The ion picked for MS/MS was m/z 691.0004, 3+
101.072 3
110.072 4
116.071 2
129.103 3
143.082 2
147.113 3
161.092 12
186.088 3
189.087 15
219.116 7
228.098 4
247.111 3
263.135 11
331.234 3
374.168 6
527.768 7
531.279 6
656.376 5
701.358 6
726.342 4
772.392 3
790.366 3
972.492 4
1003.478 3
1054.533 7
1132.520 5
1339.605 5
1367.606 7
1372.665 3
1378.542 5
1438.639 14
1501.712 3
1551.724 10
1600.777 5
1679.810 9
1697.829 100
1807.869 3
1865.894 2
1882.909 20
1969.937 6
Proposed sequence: TSGQPVEREDGC[Carbamidomethyl]VTSHALK
Probability correct: 0.99
Modifications: carbamidomethylation on C12
Calculated monoisotopic mass: 2069.9800 Da
Share of listed intensity explained: 68%
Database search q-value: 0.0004
Assignments:
| m/z | ion |
|---|---|
| 101.072 | imm Q |
| 110.072 | imm H |
| 129.103 | y1-H2O |
| 147.113 | y1 |
| 161.092 | a2 |
| 186.088 | internal GQ |
| 189.087 | b2 |
| 228.098 | b3-H2O |
| 331.234 | y3 |
| 374.168 | b4 |
| 656.376 | y6 |
| 726.342 | internal PVERED |
| 972.492 | y9 |
| 1372.665 | y12 |
| 1501.712 | y13 |
| 1600.777 | y14 |
| 1679.810 | y15-H2O |
| 1697.829 | y15 |
| 1807.869 | y16-H2O |
| 1865.894 | y17-NH3 |
| 1882.909 | y17 |
| 1969.937 | y18 |

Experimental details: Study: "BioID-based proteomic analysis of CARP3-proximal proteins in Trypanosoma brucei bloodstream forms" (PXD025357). Organism(s): Trypanosoma brucei. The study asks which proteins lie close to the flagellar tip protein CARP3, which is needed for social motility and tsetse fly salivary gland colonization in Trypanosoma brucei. Sample details: material: cells; time: bloodstream form. Proteins were subjected to digestion with trypsin. Instrument used: Q Exactive. Where isotope peaks gave a fragment's charge, it was converted to its singly charged m/z.